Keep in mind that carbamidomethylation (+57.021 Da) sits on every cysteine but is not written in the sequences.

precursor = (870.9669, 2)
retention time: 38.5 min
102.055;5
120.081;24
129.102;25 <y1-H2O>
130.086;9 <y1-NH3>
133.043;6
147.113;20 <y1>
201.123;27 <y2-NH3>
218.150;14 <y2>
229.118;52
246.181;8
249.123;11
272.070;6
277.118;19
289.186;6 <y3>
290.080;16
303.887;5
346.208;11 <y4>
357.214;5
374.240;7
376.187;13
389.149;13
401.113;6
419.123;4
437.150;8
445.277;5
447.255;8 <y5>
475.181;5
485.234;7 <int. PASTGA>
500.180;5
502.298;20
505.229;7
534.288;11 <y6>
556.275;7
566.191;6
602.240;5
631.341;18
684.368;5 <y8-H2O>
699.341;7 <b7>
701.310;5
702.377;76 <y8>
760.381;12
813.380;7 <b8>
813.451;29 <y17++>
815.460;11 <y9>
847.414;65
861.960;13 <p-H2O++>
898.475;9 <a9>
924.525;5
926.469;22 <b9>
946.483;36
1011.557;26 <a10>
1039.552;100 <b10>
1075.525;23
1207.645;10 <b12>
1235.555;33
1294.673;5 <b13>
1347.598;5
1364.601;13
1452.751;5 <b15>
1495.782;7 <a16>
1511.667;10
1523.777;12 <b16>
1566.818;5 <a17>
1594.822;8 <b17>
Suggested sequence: DGRGALQ[+0.9840]NIIPASTGAAK
Estimated probability: 90%
Next best: none found
Chemical formula: C73H125N23O26 | Mass error: +1.5 ppm | Share of listed intensity explained: 50% | Cleavages seen: 11 of 17 | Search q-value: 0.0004 | Species: Homo sapiens | Neutral mass: 1739.919 Da

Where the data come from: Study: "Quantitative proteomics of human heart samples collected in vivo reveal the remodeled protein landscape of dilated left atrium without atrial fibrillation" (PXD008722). The sample was sourced from Homo sapiens. Proteolysis: trypsin. Peptides were fragmented with HCD and the spectra were recorded on Q Exactive.